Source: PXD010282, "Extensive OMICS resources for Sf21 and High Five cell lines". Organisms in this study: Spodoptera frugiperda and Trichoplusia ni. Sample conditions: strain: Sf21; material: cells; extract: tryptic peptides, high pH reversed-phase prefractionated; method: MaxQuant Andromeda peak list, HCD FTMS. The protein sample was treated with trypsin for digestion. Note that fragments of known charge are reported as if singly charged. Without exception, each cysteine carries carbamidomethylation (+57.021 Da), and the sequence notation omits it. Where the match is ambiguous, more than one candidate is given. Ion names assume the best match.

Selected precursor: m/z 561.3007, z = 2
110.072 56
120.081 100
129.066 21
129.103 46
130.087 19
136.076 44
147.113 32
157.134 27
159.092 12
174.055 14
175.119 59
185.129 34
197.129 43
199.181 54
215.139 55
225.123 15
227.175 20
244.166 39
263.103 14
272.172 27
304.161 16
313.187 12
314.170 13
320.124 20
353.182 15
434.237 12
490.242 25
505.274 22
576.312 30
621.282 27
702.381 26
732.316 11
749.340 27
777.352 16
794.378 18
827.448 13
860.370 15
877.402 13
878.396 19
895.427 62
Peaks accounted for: 159.092 (imm. W), 175.119 (y1), 199.181 (a2), 227.175 (b2), 434.237 (y4), 505.274 (y5), 576.312 (y6), 777.352 (y7-NH3), 794.378 (y7), 878.396 (y8-NH3), 895.427 (y8)
Suggested sequence: LLTW(+31.99)AATTGR
Conf.: good, 90%
Runners-up: n/a
Precursor error: -0.7 ppm
Cleavages seen: 6 of 9